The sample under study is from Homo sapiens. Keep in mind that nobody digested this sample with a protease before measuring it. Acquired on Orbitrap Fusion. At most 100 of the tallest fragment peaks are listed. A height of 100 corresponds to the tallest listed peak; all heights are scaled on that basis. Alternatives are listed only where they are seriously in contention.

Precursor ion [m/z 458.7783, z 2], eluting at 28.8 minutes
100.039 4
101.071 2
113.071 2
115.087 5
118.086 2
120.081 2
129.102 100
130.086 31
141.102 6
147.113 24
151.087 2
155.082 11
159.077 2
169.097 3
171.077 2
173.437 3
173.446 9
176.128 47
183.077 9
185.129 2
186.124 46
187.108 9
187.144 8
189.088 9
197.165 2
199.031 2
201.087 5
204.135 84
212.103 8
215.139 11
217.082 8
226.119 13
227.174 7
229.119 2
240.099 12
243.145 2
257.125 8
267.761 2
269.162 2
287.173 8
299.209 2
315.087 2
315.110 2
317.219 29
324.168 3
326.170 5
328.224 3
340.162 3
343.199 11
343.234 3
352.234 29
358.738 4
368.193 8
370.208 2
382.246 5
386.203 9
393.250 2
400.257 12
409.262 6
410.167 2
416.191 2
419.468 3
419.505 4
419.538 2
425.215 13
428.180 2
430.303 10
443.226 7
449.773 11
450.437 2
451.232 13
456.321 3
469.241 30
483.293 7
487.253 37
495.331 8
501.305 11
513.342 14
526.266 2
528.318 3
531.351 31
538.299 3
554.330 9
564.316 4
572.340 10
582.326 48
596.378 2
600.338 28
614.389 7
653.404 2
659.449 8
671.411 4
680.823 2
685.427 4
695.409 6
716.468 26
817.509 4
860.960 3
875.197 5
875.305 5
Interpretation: KADATLIGK
Confidence: 0.99
Modifications: none
Precursor error: +3.4 ppm
Explained intensity: 55%
Backbone bonds with an ion: 5 of 8
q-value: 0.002
Measured neutral mass: 915.542 Da
Peak identities:
129.10	y1-H2O
204.14	y2
582.33	b6-H2O
186.12	y2-H2O
487.25	b5
130.09	y1-NH3
531.35	y5
469.24	b5-H2O
317.22	y3
600.34	b6
147.11	y1
513.34	y5-H2O
449.77	p-H2O(2+)
572.34	a6
430.30	y4
187.11	y2-NH3
386.20	b4
287.17	a3
368.19	b4-H2O
695.41	b7-H2O
328.22	internal-TLI
299.21	y3-H2O